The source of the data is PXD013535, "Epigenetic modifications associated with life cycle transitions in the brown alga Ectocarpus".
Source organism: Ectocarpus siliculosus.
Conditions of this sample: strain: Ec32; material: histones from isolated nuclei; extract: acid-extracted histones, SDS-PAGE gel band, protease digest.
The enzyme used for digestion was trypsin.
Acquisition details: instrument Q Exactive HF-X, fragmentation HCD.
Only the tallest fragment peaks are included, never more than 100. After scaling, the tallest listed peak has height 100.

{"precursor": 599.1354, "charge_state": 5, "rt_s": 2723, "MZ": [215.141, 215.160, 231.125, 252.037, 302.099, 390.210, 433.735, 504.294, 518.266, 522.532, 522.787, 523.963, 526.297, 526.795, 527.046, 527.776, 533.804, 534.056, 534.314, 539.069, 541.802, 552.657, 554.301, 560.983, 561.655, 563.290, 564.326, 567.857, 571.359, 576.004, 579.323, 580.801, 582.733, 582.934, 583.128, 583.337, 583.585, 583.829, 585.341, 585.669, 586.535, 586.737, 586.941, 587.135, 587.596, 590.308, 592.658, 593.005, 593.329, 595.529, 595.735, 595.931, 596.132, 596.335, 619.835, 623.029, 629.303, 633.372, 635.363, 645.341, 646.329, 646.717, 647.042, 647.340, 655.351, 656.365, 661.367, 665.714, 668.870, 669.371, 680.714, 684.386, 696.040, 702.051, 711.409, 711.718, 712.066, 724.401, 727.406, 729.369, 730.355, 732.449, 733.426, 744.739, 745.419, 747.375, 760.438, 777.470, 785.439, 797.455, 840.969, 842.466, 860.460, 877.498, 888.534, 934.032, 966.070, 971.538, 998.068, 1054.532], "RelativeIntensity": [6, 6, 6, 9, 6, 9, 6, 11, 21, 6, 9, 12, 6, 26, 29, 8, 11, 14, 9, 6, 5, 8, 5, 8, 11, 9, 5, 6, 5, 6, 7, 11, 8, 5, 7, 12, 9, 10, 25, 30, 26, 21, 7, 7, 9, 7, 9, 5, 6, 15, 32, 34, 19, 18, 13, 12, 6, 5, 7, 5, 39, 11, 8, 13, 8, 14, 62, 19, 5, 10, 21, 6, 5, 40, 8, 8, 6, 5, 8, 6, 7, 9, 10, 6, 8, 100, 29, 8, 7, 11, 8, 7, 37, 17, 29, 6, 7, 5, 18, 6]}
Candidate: LRYVEVKHGRIAM(ox)LAIAGHLTQQNTR
How sure: 0.99
Other candidates: n/a
Molecular formula: C130H219N43O36S; Calculated monoisotopic mass: 2990.6349 Da; Precursor error: +1.9 ppm; Matched intensity: 57%; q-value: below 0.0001; Measured neutral mass: 2990.641 Da
Ions assigned: 215.14: internal-LT, 390.21: y3, 504.29: b8-H2O^2+, 518.27: y4, 523.96: b13^3+, 527.78: y9^2+, 541.80: b9^2+, 561.66: b14^3+, 563.29: y10^2+, 585.34: b15^3+, 595.53: prec-H2O^5+, 595.74: prec-NH3^5+, 595.93: prec-NH3^5+ 13C, 596.13: prec-NH3^5+ 13C2, 596.34: prec-NH3^5+ 13C3, 619.84: y11^2+, 623.03: b16^3+, 629.30: y5-NH3, 633.37: a5, 646.33: y5, 646.72: b17^3+, 655.35: y12^2+, 656.37: y18^3+, 661.37: b5, 665.71: b18^3+, 702.05: y19^3+, 711.41: b19^3+, 729.37: y6-H2O, 730.36: y6-NH3, 744.74: y20^3+, 747.38: y6, 760.44: b6, 785.44: b13^2+, 860.46: y7, 877.50: b15^2+, 888.53: b7, 934.03: b16^2+, 998.07: b18^2+, 1054.53: y9